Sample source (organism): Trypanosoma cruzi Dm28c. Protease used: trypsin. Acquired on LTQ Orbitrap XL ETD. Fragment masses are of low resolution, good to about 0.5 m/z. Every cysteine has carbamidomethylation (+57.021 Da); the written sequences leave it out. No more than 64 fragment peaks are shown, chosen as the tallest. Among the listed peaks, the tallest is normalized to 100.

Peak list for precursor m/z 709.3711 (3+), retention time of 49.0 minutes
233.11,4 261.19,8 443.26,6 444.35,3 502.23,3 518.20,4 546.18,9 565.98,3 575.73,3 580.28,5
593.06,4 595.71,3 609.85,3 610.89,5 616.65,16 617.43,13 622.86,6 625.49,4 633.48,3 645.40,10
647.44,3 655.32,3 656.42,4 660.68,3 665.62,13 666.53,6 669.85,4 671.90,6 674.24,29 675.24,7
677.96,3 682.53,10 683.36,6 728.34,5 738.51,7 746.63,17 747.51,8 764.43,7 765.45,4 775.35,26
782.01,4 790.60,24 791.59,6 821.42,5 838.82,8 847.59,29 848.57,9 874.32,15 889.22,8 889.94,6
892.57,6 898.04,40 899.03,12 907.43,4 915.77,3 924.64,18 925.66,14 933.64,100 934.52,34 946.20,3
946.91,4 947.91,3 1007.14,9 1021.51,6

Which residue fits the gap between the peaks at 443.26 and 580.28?
The residue mass of histidine (H) is 137.06, which matches the gap of 137.02.

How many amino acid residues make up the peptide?
A total of 19 residues.

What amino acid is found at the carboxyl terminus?
Arginine, symbol R.

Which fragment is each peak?
443.26 = y4+, 580.28 = y5+ +H, 821.42 = y7+ +QL, 625.49 = y11++, 682.53 = y12++ +N, 790.60 = y14++ +SE, 847.59 = y15++ +N, 898.04 = y16++ +T, 933.64 = y17++ +A, 1007.14 = y18++ +F, 261.19 = b2+ +IF, 546.18 = b10++, 924.64 = y17-H2O++, 233.11 = a2+

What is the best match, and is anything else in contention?
IFATNSENTLTLQLHPNGR
Probability correct: 99%
Also possible: none found

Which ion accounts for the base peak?
Ion: y17++. m/z: 933.64. Corresponds to the last 17 residues (ATNSENTLTLQLHPNGR), charge 2+.

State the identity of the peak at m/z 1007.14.
The peak at m/z 1007.14 is assigned to y18++, which represents the last 18 residues (FATNSENTLTLQLHPNGR), charge 2+.

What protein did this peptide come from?
sterol 22-desaturase (TCDM_02065, V5BSB7), residues 102 to 120.

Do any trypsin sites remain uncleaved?
None.